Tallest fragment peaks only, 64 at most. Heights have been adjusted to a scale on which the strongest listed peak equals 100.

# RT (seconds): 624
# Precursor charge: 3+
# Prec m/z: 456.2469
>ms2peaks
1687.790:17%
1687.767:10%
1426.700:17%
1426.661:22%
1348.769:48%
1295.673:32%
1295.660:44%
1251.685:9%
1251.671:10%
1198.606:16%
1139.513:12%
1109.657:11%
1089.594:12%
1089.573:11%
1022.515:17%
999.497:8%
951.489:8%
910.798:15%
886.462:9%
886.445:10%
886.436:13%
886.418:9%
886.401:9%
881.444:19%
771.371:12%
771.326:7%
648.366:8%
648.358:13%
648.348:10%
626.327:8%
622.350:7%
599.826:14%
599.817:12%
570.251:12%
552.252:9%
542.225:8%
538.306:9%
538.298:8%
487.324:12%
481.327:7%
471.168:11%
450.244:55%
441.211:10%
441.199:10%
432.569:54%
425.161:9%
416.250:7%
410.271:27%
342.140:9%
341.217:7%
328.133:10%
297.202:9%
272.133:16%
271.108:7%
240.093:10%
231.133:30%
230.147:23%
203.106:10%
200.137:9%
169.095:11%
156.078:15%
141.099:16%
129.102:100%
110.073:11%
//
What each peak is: 141.099 (a2); 169.095 (b2); 410.271 (internal PAKI); 416.250 (y4); 432.569 (y12+++); 450.244 (p-H2O+++); 471.168 (internal PDEE); 481.327 (b5); 599.817 (y11++); 622.350 (internal PAKIPD); 626.327 (b12++); 648.348 (y12++); 771.371 (y7-H2O); 886.418 (y8); 951.489 (b9); 999.497 (y9); 1022.515 (b10); 1198.606 (y11); 1251.671 (b12); 1295.673 (y12)
Sequence: APAKIPDEEATKP
Posterior probability: 99%
Runners-up: -
Modifications: none
Calculated monoisotopic mass: 1365.7140 Da
Cleavages seen: 7 of 12
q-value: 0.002
Protein's organism: Homo sapiens

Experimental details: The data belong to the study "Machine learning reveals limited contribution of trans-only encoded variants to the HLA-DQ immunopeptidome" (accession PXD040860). The sample was sourced from Homo sapiens. Sample details: run type: fraction series; strain: IHW09031; material: HLA-homozygous B lymphoblastoid cells; medium: RPMI with 15% fetal bovine serum and sodium pyruvate; extract: HLA-DQ-bound peptides (SPVL3 antibody affinity eluate); fraction: RP-HPLC fraction 16. No protease step here; the peptides were measured undigested. What were the spectra measured on? TripleTOF 5600.